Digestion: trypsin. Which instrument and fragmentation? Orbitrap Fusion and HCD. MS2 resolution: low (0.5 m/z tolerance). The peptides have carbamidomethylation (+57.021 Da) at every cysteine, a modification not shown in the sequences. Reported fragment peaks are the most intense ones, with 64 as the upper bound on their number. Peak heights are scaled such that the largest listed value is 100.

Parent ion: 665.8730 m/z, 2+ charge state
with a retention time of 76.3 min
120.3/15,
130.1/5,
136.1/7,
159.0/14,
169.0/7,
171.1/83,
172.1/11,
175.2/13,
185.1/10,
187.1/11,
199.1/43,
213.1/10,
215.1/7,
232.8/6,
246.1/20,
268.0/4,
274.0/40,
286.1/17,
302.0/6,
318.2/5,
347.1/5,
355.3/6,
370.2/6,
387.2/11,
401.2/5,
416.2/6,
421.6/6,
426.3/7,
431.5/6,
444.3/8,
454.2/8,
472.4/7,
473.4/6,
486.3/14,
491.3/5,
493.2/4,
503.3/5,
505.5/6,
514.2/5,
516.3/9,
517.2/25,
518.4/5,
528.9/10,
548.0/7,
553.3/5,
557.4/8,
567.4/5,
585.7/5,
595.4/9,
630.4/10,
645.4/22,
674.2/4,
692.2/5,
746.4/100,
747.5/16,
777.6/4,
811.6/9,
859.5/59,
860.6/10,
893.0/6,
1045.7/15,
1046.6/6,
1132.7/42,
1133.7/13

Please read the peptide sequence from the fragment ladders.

Given a precursor m/z of 665.8730 and a charge of 2+, the neutral mass equals 1329.731 Da.

The y ions, taken from the C-terminus, build up from water plus a proton (19.018):
y1 175.2: +156.2 = R
y2 274.0: +98.8 = V
y3 387.2: +113.2 = L/I
y4 516.3: +129.1 = E
y5 645.4: +129.1 = E
y6 746.4: +101.0 = T
y7 859.5: +113.1 = L/I
y8 1045.7: +186.2 = W
y9 1132.7: +87.0 = S
From the last y ion to the intact peptide (MH+): 198.0 = tentatively P + T, or V + V, order unknown

Here is the b series, read from the N-terminus and starting from a proton (1.007):
b2 199.1: +198.1 = tentatively P + T, or V + V, order unknown
b3 286.1: +87.0 = S
b4 472.4: +186.3 = W

Reading, N- to C-terminus: [198.1]SWLTEELVR (unresolved stretches are given as masses). I and L are not distinguished.

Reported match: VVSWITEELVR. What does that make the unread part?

- VV: calculated 198.137, observed 198.1
Whole peptide: calculated 1329.729 Da, measured 1329.731.

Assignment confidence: firm, 99%
Identified fragments: 175.2 [y1] | 274.0 [y2] | 387.2 [y3] | 516.3 [y4] | 645.4 [y5] | 746.4 [y6] | 859.5 [y7] | 1045.7 [y8] | 1132.7 [y9] | 199.1 [b2] | 286.1 [b3] | 472.4 [b4] | 370.2 [y3-NH3] | 454.2 [b4-H2O] | 171.1 [a2] | 444.3 [a4] | 557.4 [a5] | 159.0 [Imm-W] | 747.5 [y6 iso1] | 860.6 [y7 iso1] | 1046.6 [y8 iso1] | 1133.7 [y9 iso1]